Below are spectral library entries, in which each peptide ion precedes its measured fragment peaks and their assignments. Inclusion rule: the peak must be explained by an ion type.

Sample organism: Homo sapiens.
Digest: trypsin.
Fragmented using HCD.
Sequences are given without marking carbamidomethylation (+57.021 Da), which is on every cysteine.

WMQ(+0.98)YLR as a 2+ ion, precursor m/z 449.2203
136.077 | 11% <imm(Y)>
158.094 | 13% <y1-NH3+>
159.093 | 74% <imm(W)>
175.120 | 59% <y1+>
261.091 | 8% <int. MQ(+0.98)>
271.178 | 17% <y2-NH3+>
288.205 | 16% <y2+>
290.134 | 11% <a2+>
424.157 | 8% <int. MQ(+0.98)Y>
434.243 | 8% <y3-NH3+>
451.269 | 54% <y3+>
562.302 | 48% <y4-H2O+>
580.313 | 96% <y4+>
694.330 | 5% <y5-NH3+>
711.354 | 100% <y5+>
Est. probability: 99%

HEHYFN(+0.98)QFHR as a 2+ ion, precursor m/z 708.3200
110.072 | 46% <imm(H)>
136.076 | 3% <imm(Y)>
175.119 | 27% <y1+>
239.114 | 33% <a2+>
249.099 | 36% <b2-H2O+>
267.109 | 100% <b2+>
273.134 | 8% <int. HY-CO>
301.129 | 14% <int. HY>
312.178 | 4% <y2+>
386.158 | 50% <b3-H2O+>
430.171 | 9% <int. EHY>
563.224 | 4% <int. HYFN(+0.98)>
575.267 | 38% <y8++>
587.305 | 40% <y4+>
630.780 | 16% <y9-H2O++>
639.785 | 9% <y9++>
699.313 | 16% <precursor-H2O++>
699.812 | 17% <precursor-NH3++>
702.327 | 13% <y5+>
829.322 | 9% <b6+>
849.399 | 42% <y6+>
1012.466 | 62% <y7+>
1104.448 | 3% <b8+>
1149.525 | 91% <y8+>
1241.506 | 3% <b9+>
1261.533 | 3% <y9-NH3+>
1278.565 | 14% <y9+>
Est. probability: 99%

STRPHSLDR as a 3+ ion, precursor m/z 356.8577
110.072 | 21% <imm(H)>
112.088 | 7% <imm(R-NH3)>
161.093 | 10% <a2+>
175.120 | 59% <y1+>
189.088 | 8% <b2+>
235.120 | 9% <int. PH>
273.120 | 14% <y2-NH3+>
290.150 | 39% <y2+>
333.670 | 9% <b6++>
345.187 | 27% <b3+>
350.854 | 82% <precursor-H2O+++>
353.686 | 9% <y6-H2O++>
362.692 | 12% <y6++>
403.232 | 30% <y3+>
431.737 | 8% <y7-H2O++>
432.232 | 16% <y7-NH3++>
440.742 | 20% <y7++>
442.242 | 11% <b4+>
472.253 | 10% <y4-H2O+>
482.261 | 16% <y8-H2O++>
490.263 | 100% <y4+>
579.301 | 16% <b5+>
627.322 | 8% <y5+>
724.375 | 13% <y6+>
Est. probability: 99%

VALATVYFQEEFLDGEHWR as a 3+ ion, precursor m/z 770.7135
120.081 | 28% <imm(F)>
136.076 | 24% <imm(Y)>
143.118 | 58% <a2+>
157.134 | 20% <int. AL-CO>
171.113 | 100% <b2+>
173.129 | 20% <int. TV-CO>
175.120 | 20% <y1+>
185.129 | 28% <int. AL>
201.124 | 19% <int. TV>
276.135 | 17% <int. FQ>
284.198 | 61% <b3+>
361.199 | 34% <y2+>
438.272 | 24% <b5-H2O+>
498.259 | 36% <y3+>
684.323 | 90% <y5+>
714.818 | 22% <y11-NH3++>
796.863 | 29% <y12++>
797.362 | 36% <y12++ M+1>
799.350 | 69% <y6+>
878.395 | 62% <y13++>
912.435 | 49% <y7+>
927.930 | 16% <y14++>
928.430 | 24% <y14++ M+1>
978.454 | 27% <y15++>
1013.973 | 19% <y16++>
1014.473 | 30% <y16++ M+1>
1059.504 | 50% <y8+>
1188.547 | 38% <y9+>
1317.590 | 45% <y10+>
1445.649 | 26% <y11+>
1592.720 | 21% <y12+>
Est. probability: 99%